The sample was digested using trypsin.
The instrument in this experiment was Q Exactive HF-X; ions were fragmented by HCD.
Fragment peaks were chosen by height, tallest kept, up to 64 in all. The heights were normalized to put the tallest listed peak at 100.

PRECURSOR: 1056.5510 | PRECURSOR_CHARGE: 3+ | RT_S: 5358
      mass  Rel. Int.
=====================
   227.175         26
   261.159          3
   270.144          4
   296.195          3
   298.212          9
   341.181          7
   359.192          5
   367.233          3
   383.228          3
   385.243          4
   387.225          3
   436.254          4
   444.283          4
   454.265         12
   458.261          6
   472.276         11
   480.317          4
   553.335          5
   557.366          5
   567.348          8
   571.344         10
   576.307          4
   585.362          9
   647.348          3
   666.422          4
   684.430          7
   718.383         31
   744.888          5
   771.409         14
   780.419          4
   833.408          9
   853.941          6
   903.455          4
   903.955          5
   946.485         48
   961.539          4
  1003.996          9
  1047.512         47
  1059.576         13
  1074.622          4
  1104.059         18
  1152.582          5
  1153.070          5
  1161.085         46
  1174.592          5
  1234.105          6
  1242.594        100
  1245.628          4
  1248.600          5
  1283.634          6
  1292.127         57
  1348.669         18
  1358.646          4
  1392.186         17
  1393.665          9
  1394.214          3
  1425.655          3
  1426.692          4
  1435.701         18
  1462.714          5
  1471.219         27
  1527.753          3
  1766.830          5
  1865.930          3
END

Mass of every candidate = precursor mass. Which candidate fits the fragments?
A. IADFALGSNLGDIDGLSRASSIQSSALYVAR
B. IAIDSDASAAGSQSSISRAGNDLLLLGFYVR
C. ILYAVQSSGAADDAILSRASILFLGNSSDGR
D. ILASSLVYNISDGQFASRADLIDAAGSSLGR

Candidate D, ILASSLVYNISDGQFASRADLIDAAGSSLGR.

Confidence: 0.99
Fragment ions: 227.175 (b2), 298.212 (b3), 359.192 (internal-LASS), 367.233 (b4-H2O), 385.243 (b4), 387.225 (internal-SSLV), 444.283 (a5), 454.265 (b5-H2O), 472.276 (b5), 557.366 (a6), 567.348 (b6-H2O), 576.307 (y6), 585.362 (b6), 647.348 (y7), 666.422 (b7-H2O), 684.430 (b7), 718.383 (y8), 744.888 (y15²⁺), 771.409 (y16-H2O²⁺), 780.419 (y16²⁺), 833.408 (y9), 853.941 (y17²⁺), 946.485 (y10), 961.539 (b9), 1003.996 (y20²⁺), 1047.512 (y21²⁺), 1059.576 (y11), 1074.622 (b10), 1104.059 (y22²⁺), 1152.582 (y23-NH3²⁺), 1161.085 (y23²⁺), 1174.592 (y12), 1234.105 (y24-NH3²⁺), 1242.594 (y24²⁺), 1245.628 (y13), 1283.634 (y25-NH3²⁺), 1292.127 (y25²⁺), 1348.669 (y26²⁺), 1392.186 (y27²⁺), 1426.692 (y28-H2O²⁺), 1435.701 (y28²⁺), 1462.714 (y29-NH3²⁺), 1471.219 (y29²⁺), 1527.753 (y30²⁺)